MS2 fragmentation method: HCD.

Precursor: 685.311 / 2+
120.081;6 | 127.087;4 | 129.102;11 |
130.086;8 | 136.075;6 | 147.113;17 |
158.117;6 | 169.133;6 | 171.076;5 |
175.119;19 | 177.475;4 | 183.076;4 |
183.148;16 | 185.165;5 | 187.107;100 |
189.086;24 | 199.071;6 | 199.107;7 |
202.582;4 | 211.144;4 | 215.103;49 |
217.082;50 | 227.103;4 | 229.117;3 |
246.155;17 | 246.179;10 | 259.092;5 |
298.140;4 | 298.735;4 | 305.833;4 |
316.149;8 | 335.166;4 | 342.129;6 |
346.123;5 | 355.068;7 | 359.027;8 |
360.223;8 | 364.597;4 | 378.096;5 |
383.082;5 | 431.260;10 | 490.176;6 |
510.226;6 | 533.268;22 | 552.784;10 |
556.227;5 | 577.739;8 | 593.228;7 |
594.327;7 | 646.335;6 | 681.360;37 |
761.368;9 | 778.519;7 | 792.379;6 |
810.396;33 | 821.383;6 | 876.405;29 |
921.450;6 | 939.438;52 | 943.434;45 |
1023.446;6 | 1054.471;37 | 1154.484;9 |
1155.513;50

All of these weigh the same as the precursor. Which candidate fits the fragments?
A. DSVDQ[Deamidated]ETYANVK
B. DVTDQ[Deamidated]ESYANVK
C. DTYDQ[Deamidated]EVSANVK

B, DVTDQ[Deamidated]ESYANVK. For the b and y ions, the match counts are 5 for A, 12 for B and 5 for C.

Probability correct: 0.99
Assigned peaks: 129.102: y1-H2O; 130.086: y1-NH3; 136.075: immonium Y; 147.113: y1; 187.107: a2; 189.086: internal TD-CO; 199.071: internal TD-H2O; 215.103: b2; 217.082: internal TD; 246.179: y2; 259.092: internal Q[Deamidated]E; 298.140: b3-H2O; 316.149: b3; 346.123: internal TDQ[Deamidated]; 360.223: y3; 431.260: y4; 594.327: y5; 681.360: y6; 792.379: y7-H2O; 810.396: y7; 939.438: y8; 1054.471: y9; 1155.513: y10